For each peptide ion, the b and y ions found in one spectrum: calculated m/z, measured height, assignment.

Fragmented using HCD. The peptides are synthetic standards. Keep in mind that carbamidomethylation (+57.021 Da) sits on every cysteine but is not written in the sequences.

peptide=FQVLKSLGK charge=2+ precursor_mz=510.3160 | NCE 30
(147.11;0.32) "y1"
(204.13;0.13) "y2"
(276.13;0.82) "b2"
(317.22;0.04) "y3"
(372.75;0.04) "y7(2+)"
(375.20;0.19) "b3"
(404.25;0.16) "y4"
(436.78;0.18) "y8(2+)"
(532.35;0.16) "y5"
(645.43;0.40) "y6"
(703.41;0.05) "b6"
(744.50;1.00) "y7"
(872.56;0.04) "y8"

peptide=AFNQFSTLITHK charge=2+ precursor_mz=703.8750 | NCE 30
(147.11;0.09) "y1"
(219.11;0.38) "b2"
(284.17;0.31) "y2"
(333.16;0.18) "b3"
(385.22;0.54) "y3"
(400.24;0.01) "y7(2+)"
(461.21;0.17) "b4"
(498.30;0.25) "y4"
(537.80;0.05) "y9(2+)"
(594.82;0.23) "y10(2+)"
(608.28;0.09) "b5"
(611.39;0.14) "y5"
(668.36;0.08) "y11(2+)"
(712.44;0.25) "y6"
(799.47;0.95) "y7"
(946.54;1.00) "y8"
(1074.59;0.26) "y9"
(1188.64;0.29) "y10"

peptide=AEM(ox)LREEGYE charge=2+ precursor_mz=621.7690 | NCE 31
(148.06;1.00) "y1"
(201.09;0.32) "b2"
(309.16;0.01) "b5(2+)"
(311.12;0.40) "y2"
(348.12;0.20) "b3"
(368.15;0.07) "y3"
(373.68;0.01) "b6(2+)"
(438.20;0.03) "b7(2+)"
(466.71;0.13) "b8(2+)"
(521.73;0.02) "y8(2+)"
(548.24;0.04) "b9(2+)"
(617.31;0.12) "b5"
(746.35;0.10) "b6"
(782.33;0.22) "y6"
(875.39;0.34) "b7"
(895.42;0.34) "y7"
(932.41;0.95) "b8"
(1042.45;0.29) "y8"
(1095.48;0.45) "b9"
(1171.49;0.02) "y9"

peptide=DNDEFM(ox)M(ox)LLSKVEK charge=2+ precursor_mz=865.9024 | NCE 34
(147.11;0.60) "y1"
(230.08;0.67) "b2"
(276.16;0.64) "y2"
(345.10;0.99) "b3"
(375.22;0.58) "y3"
(474.15;0.43) "b4"
(503.32;0.37) "y4"
(555.80;0.05) "y9(2+)"
(590.35;1.00) "y5"
(621.22;0.14) "b5"
(629.33;0.10) "y10(2+)"
(693.85;0.03) "y11(2+)"
(703.43;0.60) "y6"
(768.25;0.09) "b6"
(816.52;0.43) "y7"
(915.29;0.04) "b7"
(963.55;0.29) "y8"
(1110.59;0.17) "y9"
(1141.45;0.03) "b9"
(1257.66;0.11) "y10"
(1455.65;0.03) "b12"